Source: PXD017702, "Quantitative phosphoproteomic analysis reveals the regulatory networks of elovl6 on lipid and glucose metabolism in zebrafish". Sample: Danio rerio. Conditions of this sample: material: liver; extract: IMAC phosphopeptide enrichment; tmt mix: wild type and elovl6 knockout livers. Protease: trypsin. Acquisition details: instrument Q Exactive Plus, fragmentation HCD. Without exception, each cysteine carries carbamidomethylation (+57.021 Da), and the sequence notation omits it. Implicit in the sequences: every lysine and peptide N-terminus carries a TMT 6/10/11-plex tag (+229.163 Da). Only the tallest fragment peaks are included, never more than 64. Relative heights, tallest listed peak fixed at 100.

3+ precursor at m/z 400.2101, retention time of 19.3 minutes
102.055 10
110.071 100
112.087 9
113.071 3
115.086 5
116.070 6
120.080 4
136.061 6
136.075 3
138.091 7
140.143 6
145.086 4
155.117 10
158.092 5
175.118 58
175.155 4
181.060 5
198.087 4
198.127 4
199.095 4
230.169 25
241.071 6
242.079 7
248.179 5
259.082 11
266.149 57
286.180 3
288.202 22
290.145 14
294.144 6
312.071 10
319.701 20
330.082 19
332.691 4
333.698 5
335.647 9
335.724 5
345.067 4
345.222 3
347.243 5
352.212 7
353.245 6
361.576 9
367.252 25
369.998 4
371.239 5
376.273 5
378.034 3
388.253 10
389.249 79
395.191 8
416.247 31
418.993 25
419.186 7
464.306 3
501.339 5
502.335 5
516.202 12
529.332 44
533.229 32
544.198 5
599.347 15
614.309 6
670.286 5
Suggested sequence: WLHNEDR
Assignment confidence: 0.99
Explained intensity: 45%
Bond coverage: 6 of 6
Source protein: Transaldolase (taldo1, Q6P6Y0)
Location: 296-302
Species: Danio rerio
Ion assignments:
175.118	y1
290.145	y2
419.186	y3
533.229	y4
670.286	y5
335.647	y5^2+
416.247	b1
529.332	b2
333.698	b3^2+
158.092	y1-NH3
516.202	y4-NH3
388.253	a1
501.339	a2
102.055	imm. E
110.071	imm. H
112.087	imm. R-NH3
230.169	cleaved tag